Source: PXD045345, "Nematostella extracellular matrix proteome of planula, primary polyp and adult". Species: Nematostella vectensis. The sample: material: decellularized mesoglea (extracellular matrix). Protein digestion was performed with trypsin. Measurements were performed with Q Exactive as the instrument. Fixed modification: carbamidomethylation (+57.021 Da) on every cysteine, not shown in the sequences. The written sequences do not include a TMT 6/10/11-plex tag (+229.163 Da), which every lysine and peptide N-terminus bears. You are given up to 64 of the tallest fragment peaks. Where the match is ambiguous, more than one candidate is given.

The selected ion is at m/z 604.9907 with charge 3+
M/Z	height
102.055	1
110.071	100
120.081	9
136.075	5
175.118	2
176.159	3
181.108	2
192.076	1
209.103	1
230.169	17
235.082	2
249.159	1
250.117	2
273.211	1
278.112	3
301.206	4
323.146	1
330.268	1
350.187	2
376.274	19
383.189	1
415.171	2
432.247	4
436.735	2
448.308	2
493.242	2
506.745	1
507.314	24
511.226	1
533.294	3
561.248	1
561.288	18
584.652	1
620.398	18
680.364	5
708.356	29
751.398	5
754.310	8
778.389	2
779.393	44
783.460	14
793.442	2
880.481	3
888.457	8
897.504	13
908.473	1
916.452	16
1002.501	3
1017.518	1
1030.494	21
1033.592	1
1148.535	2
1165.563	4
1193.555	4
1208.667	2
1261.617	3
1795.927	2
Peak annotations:
102.055 imm. E
110.071 imm. H
120.081 imm. F
136.075 imm. Y
181.108 internal-AH-CO
209.103 internal-AH
230.169 intact tag
250.117 internal-NY-CO
273.211 a1
278.112 internal-NY
301.206 b1
323.146 internal-AHN
376.274 y1
415.171 internal-HNY
432.247 b2
506.745 b7-H2O^2+
507.314 y2
533.294 a3
561.288 b3
620.398 y3
680.364 a4
708.356 b4
751.398 a5
779.393 b5
783.460 y4
880.481 y5-NH3
888.457 a6
897.504 y5
916.452 b6
1002.501 a7
1030.494 b7
1165.563 a8
1193.555 b8
Sequence: AMEFAHNYLMK
Confidence in the match: 99%
Mods: only the fixed ones
Calculated monoisotopic mass: 1811.9468 Da
Precursor mass error: +1.9 ppm
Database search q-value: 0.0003
From protein: Gelsolin-like domain-containing protein (NEMVEDRAFT_v1g98719, A7RZ87)
Residues: 337-347
Species: Nematostella vectensis
Neutral mass: 1811.950 Da
Residues whose order the peaks leave open: none